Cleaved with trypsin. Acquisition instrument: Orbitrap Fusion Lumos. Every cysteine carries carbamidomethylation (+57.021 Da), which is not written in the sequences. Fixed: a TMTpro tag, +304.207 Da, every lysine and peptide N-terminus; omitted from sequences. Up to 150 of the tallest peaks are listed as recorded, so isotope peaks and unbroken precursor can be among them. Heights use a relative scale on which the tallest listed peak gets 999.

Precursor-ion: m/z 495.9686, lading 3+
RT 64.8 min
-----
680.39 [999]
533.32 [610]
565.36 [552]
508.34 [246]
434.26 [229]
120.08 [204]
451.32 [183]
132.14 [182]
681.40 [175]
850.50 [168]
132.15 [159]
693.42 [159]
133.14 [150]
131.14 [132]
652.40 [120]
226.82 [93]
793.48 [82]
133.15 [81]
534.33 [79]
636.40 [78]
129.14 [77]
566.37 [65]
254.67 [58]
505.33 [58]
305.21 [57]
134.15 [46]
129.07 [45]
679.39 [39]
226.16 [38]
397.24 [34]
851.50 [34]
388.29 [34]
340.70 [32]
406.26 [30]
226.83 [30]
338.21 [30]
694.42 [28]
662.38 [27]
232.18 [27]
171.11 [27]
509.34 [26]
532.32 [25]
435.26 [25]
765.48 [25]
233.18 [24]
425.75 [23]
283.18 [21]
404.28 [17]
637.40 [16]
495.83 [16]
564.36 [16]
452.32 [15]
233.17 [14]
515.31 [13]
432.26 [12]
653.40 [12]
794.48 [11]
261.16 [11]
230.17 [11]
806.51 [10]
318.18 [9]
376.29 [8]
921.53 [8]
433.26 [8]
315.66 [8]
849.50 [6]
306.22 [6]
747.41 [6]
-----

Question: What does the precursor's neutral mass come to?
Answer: Mass (neutral) 1484.884 Da, computed as (m/z − 1.00728) × 3.

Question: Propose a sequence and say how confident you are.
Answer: EVFLGAGGK [0.99]

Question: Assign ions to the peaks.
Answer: 451.32 y1, 226.16 y1(2+), 508.34 y2, 254.67 y2(2+), 565.36 y3, 283.18 y3(2+), 636.40 y4, 693.42 y5, 806.51 y6, 434.26 b1, 533.32 b2, 680.39 b3, 793.48 b4, 850.50 b5, 921.53 b6, 515.31 b2-18, 662.38 b3-18, 406.26 a1, 505.33 a2, 652.40 a3, 765.48 a4, 129.07 int. GA, 171.11 int. LG, 233.17 int. FL-28, 261.16 int. FL, 318.18 int. FLG, 120.08 F immonium, 305.21 whole tag, 129.14 reporter ion, 131.14 reporter ion, 132.14 reporter ion, 132.15 reporter ion, 133.14 reporter ion, 133.15 reporter ion, 134.15 reporter ion, 306.22 whole tag+i, 435.26 b1+i, 452.32 y1+i, 509.34 y2+i, 534.33 b2+i, 566.37 y3+i, 637.40 y4+i, 653.40 a3+i, 681.40 b3+i, 694.42 y5+i, 794.48 b4+i, 851.50 b5+i

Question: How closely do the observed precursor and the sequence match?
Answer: By calculation the m/z is 495.9689, which means an error of -0.6 ppm.